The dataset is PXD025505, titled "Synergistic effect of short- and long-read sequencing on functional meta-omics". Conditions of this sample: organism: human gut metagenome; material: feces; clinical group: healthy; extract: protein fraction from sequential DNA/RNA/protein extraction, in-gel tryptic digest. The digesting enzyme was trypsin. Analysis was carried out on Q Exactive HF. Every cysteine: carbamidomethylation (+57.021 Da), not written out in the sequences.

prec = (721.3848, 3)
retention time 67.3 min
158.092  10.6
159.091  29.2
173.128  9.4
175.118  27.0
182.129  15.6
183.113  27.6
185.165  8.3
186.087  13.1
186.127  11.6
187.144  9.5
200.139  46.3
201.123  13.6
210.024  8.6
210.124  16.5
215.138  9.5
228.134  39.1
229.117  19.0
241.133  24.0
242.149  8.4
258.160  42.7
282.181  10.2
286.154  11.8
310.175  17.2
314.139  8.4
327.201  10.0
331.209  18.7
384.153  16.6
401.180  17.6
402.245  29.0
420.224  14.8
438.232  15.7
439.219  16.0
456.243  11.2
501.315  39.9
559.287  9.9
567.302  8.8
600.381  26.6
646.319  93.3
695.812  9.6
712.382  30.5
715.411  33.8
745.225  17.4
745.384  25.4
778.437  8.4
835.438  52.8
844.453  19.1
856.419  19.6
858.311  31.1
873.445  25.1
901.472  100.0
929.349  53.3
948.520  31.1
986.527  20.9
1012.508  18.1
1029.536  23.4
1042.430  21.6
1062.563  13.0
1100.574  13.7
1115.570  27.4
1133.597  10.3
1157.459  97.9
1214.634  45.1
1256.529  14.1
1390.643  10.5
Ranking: {"KLMGEYLINAQGEDVVAGVR": "good"}
PTMs: none
Chemical formula: C94H156N26O30S
Calculated mass: 2161.1201 Da
Share of listed intensity explained: 37%
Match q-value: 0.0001
Observed mass: 2161.133 Da
Labelled peaks: 901.472 is y9 | 835.438 is b7 | 501.315 is y5 | 228.134 is int(VAG) | 715.411 is y7 | 948.520 is b8 | 712.382 is y14-NH3^2 | 402.245 is y4 | 175.118 is y1 | 600.381 is y6 | 1029.536 is y10 | 844.453 is y8 | 331.209 is y3 | 1012.508 is y10-NH3 | 1100.574 is y11 | 1062.563 is b9 | 158.092 is y1-NH3 | 1133.597 is b10 | 327.201 is int(VVAG) | 559.287 is b5 | 567.302 is b10^2